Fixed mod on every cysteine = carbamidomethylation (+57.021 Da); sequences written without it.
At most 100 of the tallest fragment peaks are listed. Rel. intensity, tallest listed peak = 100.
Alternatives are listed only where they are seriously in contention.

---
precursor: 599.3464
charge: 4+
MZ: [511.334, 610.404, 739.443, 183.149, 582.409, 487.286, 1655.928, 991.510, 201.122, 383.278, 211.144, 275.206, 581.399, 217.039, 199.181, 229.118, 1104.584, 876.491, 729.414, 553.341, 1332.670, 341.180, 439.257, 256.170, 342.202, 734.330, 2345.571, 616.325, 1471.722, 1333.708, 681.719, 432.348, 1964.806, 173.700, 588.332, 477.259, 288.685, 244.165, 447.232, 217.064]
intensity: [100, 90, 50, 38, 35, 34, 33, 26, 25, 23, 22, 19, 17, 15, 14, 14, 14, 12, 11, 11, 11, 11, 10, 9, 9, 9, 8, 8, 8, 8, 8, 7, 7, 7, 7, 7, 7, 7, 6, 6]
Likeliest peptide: RLIQVEPLLDLLDFLEPDKK (very high)
Modifications: none | Explained intensity: 78% | Protein match: RNA helicase (ifih1, A0A0E3D804) | Taxon: Danio rerio | Order taken from the database: R1-I3, P7-L11, P17-D18
Fragment matches: 275.21 is y2+, 487.29 is y4+, 616.33 is y5+, 729.41 is y6+, 876.49 is y7+, 991.51 is y8+, 1104.58 is y9+, 1655.93 is y14+, 383.28 is b3+, 511.33 is b4+, 256.17 is b4++, 610.40 is b5+, 739.44 is b6+, 582.41 is a5+, 183.15 is int. PL-CO, 201.12 is int. VE-CO, 211.14 is int. PL, 229.12 is int. VE, 341.18 is int. PDK, 342.20 is int. LLD, 439.26 is int. VEPL

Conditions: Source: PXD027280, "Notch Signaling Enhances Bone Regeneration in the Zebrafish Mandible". The material is from Danio rerio. Conditions of this sample: material: regenerating mandible tissue. Digestion protease: trypsin. What were the spectra measured on? Q Exactive HF. Fragment m/z values are singly charged equivalents where a charge could be assigned, and as recorded otherwise.